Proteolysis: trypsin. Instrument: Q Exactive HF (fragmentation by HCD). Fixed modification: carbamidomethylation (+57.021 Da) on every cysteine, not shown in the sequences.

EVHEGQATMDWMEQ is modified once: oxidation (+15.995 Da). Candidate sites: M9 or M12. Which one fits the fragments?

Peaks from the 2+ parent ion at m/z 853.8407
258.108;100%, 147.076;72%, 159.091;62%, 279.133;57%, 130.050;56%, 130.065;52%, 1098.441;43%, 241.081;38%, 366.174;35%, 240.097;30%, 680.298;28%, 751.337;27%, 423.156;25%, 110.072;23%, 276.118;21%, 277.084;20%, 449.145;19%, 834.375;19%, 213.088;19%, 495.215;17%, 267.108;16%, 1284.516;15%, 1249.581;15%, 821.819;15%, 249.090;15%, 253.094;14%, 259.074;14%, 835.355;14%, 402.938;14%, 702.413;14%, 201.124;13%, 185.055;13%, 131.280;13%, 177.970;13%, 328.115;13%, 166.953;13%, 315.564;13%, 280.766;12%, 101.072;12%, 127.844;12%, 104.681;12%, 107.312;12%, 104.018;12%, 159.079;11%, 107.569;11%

Judged by y(3) at 423.156, b(10) at 1098.441 and b(11) at 1284.516, the fit is to M12 and not to M9. Assigned site M12: EVHEGQATMDWM[Oxidation]EQ.

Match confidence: 99%
Annotated peaks:
- 101.072: Q immonium
- 110.072: H immonium
- 130.050: y(1)-NH3
- 147.076: y(1)
- 159.091: W immonium
- 201.124: a(2)
- 249.090: int M[Oxidation]E-CO
- 258.108: y(2)-H2O
- 259.074: int M[Oxidation]E-H2O
- 267.108: int HE
- 276.118: y(2)
- 277.084: int M[Oxidation]E
- 366.174: b(3)
- 423.156: y(3)
- 449.145: int DWM[Oxidation]
- 495.215: b(4)
- 680.298: b(6)
- 751.337: b(7)
- 834.375: b(8)-H2O
- 835.355: b(8)-NH3
- 1098.441: b(10)
- 1284.516: b(11)